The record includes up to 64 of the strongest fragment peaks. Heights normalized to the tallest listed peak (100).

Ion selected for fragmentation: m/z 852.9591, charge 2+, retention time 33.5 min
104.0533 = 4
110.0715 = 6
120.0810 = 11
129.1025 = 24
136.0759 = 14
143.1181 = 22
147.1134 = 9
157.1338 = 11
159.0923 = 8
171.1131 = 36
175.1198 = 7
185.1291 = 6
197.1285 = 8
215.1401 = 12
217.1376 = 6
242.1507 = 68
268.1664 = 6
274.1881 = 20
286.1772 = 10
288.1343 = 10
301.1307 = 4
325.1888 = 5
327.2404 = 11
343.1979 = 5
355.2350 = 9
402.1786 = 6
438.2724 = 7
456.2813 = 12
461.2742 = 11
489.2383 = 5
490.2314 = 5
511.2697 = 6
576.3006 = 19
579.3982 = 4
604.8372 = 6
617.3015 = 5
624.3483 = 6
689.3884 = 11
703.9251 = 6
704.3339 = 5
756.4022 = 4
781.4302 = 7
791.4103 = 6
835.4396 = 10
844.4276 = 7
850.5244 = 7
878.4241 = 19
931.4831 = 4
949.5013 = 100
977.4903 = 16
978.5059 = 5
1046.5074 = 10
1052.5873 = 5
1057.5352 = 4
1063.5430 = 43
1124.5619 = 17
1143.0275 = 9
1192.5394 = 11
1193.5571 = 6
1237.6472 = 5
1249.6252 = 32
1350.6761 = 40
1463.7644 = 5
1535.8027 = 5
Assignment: AVAITWNPYIDQSVK (confidence 0.99)
Mods: none | Formula: C79H121N19O23 | Calculated mass: 1703.8883 Da | Cleavages seen: 10 of 14 | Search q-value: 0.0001 | Protein match: Putative thymidylate synthase (thyA, A0A7J9P468) | Location: 118-132 | Protein's organism: Methanococcus maripaludis | Order not shown by the fragments: A1-V2, P8-Y9, Q12-V14
What each peak is:
y1-H2O: 129.10
immonium Y: 136.08
a2: 143.12
y1: 147.11
int. AI-CO: 157.13
immonium W: 159.09
b2: 171.11
int. AI: 185.13
int. IT-H2O: 197.13
int. IT: 215.14
b3: 242.15
int. AIT-H2O: 268.17
int. AIT: 286.18
int. TW: 288.13
int. WN: 301.13
a4: 327.24
b4: 355.24
int. TWN: 402.18
b5-H2O: 438.27
b5: 456.28
y4: 461.27
int. PYID: 489.24
y5: 576.30
b6-H2O: 624.35
y6: 689.39
b7: 756.40
b8-H2O: 835.44
y8-H2O: 931.48
y8: 949.50
y9-NH3: 1046.51
y9: 1063.54
y10: 1249.63
y11: 1350.68
y12: 1463.76
Likely also present: LRPLVAAEKDDLLFVSSEESAIR/3 at m/z 853.47, with y1 175.12, b5 579.40, y8 878.42, y9 977.49, y10 1124.56, y11 1237.65

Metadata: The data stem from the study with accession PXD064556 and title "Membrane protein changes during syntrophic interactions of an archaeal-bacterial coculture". Species in the dataset: Nitratidesulfovibrio vulgaris str. Hildenborough and Methanococcus maripaludis S2. Experimental condition: treatment: monoculture; material: whole cells; medium: CCMA medium, anaerobic, 37 °C; time: stationary phase. The proteins underwent trypsin digestion. Precursors were fragmented using HCD; instrument: Orbitrap Exploris 480.